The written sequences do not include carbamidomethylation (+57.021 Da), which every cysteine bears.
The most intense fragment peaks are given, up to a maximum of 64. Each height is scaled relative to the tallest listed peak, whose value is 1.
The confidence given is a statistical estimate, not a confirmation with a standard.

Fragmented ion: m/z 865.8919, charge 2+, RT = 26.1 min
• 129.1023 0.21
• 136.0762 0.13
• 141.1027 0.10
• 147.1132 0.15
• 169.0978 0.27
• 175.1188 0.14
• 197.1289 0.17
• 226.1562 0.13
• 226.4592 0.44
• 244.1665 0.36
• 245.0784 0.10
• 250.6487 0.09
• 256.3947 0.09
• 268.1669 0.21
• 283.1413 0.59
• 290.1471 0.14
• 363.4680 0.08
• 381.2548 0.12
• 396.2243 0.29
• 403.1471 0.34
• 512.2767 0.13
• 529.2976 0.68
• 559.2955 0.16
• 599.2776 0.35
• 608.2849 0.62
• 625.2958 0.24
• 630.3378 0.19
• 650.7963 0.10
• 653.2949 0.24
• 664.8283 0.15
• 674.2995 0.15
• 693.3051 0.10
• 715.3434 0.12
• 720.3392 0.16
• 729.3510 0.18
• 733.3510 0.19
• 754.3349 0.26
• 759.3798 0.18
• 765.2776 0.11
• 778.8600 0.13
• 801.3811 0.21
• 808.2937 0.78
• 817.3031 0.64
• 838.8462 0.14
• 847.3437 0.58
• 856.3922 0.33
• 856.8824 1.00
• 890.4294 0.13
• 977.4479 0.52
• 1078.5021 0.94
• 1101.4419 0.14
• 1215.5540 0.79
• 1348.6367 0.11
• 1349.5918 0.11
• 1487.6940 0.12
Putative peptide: TGDEIHTSMEAGPMVR
Probability correct: 99%
Molecular formula: C70H115N21O26S2 | Calculated monoisotopic mass: 1729.7764 Da | Precursor mass error: -4.1 ppm | Intensity explained: 45% | Cleavages seen: 10 of 15 | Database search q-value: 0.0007 | Observed mass: 1729.769 Da
Peak labels: 175.1188 = y1 | 245.0784 = int. DE | 403.1471 = b4 | 559.2955 = y5 | 599.2776 = y11-H2O^2+ | 608.2849 = y11^2+ | 625.2958 = a6 | 630.3378 = y6 | 653.2949 = b6 | 664.8283 = y12^2+ | 720.3392 = y13-H2O^2+ | 729.3510 = y13^2+ | 754.3349 = b7 | 759.3798 = y7 | 856.8824 = prec-H2O^2+ | 890.4294 = y8 | 977.4479 = y9 | 1078.5021 = y10 | 1101.4419 = b10 | 1215.5540 = y11

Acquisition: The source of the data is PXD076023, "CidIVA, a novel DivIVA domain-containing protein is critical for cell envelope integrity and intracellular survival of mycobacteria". Recorded for this sample: organism: Mycobacterium smegmatis; material: cell lysate immunoprecipitate; treatment: anti-FLAG pull-down; time: 12 h growth. enzyme=trypsin. Spectra were acquired by HCD fragmentation; the instrument was orbitrap.